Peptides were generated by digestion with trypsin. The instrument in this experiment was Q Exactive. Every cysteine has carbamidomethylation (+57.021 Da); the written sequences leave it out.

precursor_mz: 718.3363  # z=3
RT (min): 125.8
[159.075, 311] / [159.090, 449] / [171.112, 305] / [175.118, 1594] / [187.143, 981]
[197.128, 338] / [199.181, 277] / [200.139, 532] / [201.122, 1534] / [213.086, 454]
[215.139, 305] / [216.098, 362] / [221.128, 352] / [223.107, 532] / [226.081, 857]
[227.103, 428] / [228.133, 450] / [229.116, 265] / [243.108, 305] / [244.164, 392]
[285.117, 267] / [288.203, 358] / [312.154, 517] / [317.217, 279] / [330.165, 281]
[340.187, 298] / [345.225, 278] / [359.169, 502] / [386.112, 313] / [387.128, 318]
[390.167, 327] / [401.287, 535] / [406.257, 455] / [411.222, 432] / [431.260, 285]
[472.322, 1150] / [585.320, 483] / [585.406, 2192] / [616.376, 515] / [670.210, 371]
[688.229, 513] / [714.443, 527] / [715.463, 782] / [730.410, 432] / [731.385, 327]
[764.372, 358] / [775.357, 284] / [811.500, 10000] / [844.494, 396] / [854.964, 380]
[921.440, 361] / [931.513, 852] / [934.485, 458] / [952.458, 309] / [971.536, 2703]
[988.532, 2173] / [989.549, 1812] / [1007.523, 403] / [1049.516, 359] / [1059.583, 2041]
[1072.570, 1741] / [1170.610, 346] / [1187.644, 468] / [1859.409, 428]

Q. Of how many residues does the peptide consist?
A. It contains 18 residues.

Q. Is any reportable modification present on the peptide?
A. No, none.

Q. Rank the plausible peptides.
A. ENCSNTFDITCPELALIR 0.99

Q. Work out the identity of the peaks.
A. 175.12 y(1) +R | 288.20 y(2) +I | 401.29 y(3) +L | 472.32 y(4) +A | 585.41 y(5) +L | 714.44 y(6) +E | 811.50 y(7) +P | 406.26 y(7)^2+ | 971.54 y(8) +C | 1072.57 y(9) +T | 226.08 b(2)-H2O | 386.11 b(3)-H2O | 688.23 b(6)-H2O | 216.10 a(2) | 187.14 internal-IT-CO | 197.13 internal-IT-H2O | 201.12 internal-DI-CO | 215.14 internal-IT | 227.10 internal-PE | 229.12 internal-DI | 312.15 internal-DIT-H2O | 330.17 internal-DIT | 340.19 internal-PEL | 411.22 internal-PELA

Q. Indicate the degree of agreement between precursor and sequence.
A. The calculated m/z is 718.3382, so the error is -2.7 ppm.

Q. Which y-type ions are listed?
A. y1, y2, y3, y4, y5, y6, y7, y8 and y9.

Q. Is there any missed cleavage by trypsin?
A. None were missed.